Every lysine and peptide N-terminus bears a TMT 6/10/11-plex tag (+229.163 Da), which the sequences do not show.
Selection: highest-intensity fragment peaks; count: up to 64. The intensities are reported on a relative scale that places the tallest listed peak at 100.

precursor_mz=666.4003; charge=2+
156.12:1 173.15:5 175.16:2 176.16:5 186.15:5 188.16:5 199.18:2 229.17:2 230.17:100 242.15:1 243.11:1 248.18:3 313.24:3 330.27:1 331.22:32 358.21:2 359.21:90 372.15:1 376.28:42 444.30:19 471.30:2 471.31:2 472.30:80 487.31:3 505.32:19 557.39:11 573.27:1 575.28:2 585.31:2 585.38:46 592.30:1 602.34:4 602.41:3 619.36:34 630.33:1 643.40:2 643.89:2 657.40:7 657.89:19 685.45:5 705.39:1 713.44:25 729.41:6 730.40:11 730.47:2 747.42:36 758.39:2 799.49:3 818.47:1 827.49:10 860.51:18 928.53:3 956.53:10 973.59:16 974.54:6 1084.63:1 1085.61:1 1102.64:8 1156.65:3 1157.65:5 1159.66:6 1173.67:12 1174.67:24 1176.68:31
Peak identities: y1 376.28 | y2 505.32 | y3 619.36 | y4 747.42 | y5 860.51 | y6 973.59 | b1 359.21 | b2 472.30 | b3 585.38 | b4 713.44 | b5 827.49 | b6 956.53 | y2-H2O 487.31 | y3-NH3 602.34 | y4-H2O 729.41 | y4-NH3 730.40 | a1 331.22 | a2 444.30 | a3 557.39 | a4 685.45 | a5 799.49 | a6 928.53 | prec-H2O²⁺ 657.40 | prec-NH3²⁺ 657.89 | int. IQ 242.15 | int. QN 243.11 | int. QNE 372.15 | intact tag 230.17
Call: ELIQNEK 99%
Mods: only the fixed ones
Explained intensity: 80%
Backbone bonds with an ion: 6 of 6
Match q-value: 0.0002
Protein: HL01515p (Dmel\CG5973, Q9VM11)
Position in protein: 59-65
Precursor neutral mass: 1330.786 Da
Order taken from the database: none

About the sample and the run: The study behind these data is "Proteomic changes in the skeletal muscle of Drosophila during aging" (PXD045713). The biological material was derived from Drosophila melanogaster. The sample was digested using trypsin. Instrument and fragmentation method: Orbitrap Fusion, HCD.